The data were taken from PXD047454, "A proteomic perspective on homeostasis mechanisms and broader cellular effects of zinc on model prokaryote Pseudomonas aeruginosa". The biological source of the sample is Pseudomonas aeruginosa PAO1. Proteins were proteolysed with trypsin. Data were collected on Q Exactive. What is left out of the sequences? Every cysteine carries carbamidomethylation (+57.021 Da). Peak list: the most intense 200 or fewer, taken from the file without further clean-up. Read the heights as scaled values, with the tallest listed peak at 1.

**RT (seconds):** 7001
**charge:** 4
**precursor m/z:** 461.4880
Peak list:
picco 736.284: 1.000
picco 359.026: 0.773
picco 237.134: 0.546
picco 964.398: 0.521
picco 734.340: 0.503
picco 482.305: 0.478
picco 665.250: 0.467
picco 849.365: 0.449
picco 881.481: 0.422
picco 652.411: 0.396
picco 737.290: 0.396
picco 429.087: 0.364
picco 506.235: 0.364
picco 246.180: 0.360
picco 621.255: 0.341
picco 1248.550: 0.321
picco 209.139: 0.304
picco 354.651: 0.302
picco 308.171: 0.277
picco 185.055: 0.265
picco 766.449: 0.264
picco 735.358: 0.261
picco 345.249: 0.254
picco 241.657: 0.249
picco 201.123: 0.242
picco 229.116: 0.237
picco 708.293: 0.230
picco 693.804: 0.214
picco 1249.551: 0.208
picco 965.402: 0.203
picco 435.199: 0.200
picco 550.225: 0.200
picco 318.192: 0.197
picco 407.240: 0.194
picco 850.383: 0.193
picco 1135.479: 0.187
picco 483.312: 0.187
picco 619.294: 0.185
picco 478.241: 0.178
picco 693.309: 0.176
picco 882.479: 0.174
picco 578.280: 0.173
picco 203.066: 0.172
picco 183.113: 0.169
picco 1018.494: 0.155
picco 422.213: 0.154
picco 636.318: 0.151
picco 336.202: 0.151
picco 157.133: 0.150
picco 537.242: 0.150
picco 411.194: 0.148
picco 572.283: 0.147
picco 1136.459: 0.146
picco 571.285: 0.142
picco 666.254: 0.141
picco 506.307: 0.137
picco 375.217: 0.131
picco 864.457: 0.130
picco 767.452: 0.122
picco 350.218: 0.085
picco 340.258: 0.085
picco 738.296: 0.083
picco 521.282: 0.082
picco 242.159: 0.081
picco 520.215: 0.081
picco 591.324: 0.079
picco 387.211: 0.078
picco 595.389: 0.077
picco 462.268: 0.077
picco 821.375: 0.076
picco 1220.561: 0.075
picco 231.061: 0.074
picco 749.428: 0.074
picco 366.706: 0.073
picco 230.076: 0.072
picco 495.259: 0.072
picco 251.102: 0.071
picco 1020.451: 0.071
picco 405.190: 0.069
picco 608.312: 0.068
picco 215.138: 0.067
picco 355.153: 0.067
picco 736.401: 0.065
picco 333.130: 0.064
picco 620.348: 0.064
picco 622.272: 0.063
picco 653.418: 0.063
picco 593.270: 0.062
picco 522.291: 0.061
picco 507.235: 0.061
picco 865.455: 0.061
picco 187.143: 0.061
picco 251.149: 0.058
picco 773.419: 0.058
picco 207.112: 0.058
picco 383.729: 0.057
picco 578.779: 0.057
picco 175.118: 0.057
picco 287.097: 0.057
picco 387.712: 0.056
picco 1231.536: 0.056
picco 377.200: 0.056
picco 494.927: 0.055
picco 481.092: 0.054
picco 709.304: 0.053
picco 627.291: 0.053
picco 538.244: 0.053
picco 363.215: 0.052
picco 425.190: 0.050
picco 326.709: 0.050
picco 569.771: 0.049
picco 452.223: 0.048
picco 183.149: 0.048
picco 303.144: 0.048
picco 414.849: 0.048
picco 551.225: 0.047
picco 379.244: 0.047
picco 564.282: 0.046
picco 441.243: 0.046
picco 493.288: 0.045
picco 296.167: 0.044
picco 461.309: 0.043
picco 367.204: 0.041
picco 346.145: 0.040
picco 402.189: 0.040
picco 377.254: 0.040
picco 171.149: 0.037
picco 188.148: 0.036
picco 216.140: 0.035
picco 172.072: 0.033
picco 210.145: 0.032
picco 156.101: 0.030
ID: IDDYRDALDNGLHVVK
Probability correct: 99%
Close rivals: none found
Modified residues: none
Formula: C80H127N23O27
Calculated mass: 1841.9272 Da
Precursor error: -2.3 ppm
Intensity explained: 36%
From protein: 2-oxoglutarate dehydrogenase E1 component (sucA, Q9I3D3)
Location: 512-527
Measured neutral mass: 1841.923 Da
Residues whose order the peaks leave open: I1-D2, D3-A7, V15-K16
What each peak is: 201.12 a2, 229.12 b2, 241.66 y4^2+, 242.16 y4^2+ M+1, 246.18 y2, 287.10 internal-DNG, 308.17 internal-GLH, 318.19 y6-NH3^2+, 326.71 y6^2+, 336.20 internal-HVV, 345.25 y3, 350.22 internal-LHV, 375.22 y7-NH3^2+, 383.73 y7^2+, 407.24 internal-GLHV, 422.21 internal-NGLH, 425.19 b7^2+, 435.20 internal-DYR, 441.24 y8^2+, 482.31 y4, 483.31 y4 M+1, 506.24 internal-YRDA, 507.24 internal-YRDA M+1, 550.23 internal-DDYR, 551.23 internal-DDYR M+1, 595.39 y5, 652.41 y6, 653.42 y6 M+1, 749.43 y7-NH3, 766.45 y7, 767.45 y7 M+1, 821.38 a7, 849.37 b7, 864.46 y8-NH3, 865.46 y8-NH3 M+1, 881.48 y8, 882.48 y8 M+1, 1231.54 b11-NH3, 1248.55 b11, 1249.55 b11 M+1